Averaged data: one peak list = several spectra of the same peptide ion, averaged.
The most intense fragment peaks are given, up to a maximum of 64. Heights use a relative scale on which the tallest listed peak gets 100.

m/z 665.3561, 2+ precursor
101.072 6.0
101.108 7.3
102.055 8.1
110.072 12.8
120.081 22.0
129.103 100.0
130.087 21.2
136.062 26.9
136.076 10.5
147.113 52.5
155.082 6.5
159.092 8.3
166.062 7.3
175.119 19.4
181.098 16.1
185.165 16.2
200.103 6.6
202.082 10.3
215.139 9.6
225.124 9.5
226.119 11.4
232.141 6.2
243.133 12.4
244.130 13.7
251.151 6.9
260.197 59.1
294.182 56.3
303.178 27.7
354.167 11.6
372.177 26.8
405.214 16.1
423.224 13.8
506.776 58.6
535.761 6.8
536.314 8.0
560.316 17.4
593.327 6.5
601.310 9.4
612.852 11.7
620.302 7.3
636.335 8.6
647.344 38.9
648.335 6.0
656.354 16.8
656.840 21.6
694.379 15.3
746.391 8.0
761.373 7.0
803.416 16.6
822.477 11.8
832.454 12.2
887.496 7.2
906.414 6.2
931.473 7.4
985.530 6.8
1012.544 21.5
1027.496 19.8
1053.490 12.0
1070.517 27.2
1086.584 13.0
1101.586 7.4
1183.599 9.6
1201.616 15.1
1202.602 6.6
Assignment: KDTYKTFADLK
Certainty: 99%
Alternative assignments: none in contention
Mods: none
Molecular formula: C61H96N14O19
Calculated monoisotopic mass: 1328.6976 Da
Matched intensity: 45%
Source protein: ABC transporter arginine-binding protein 1 (artJ, P30860)
Location: 115-125
Protein's organism: Escherichia coli
Residues the ladder does not order: F7-D9
Fragment annotation: 147.113 [y1]; 260.197 [y2]; 593.327 [y5]; 694.379 [y6]; 822.477 [y7]; 985.530 [y8]; 1086.584 [y9]; 1201.616 [y10]; 601.310 [y10 2+]; 244.130 [b2]; 636.335 [b5]; 1070.517 [b9]; 535.761 [b9 2+]; 1183.599 [b10]; 129.103 [y1-H2O]; 130.087 [y1-NH3]; 226.119 [b2-H2O]; 1053.490 [b9-NH3]; 101.108 [a1]; 656.354 [prec-H2O 2+]; 656.840 [prec-NH3 2+]; 120.081 [Imm-F]; 136.076 [Imm-Y]; 1202.602 [y10 isotope]

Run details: This one is from Escherichia coli. Note that fragmentation was by HCD.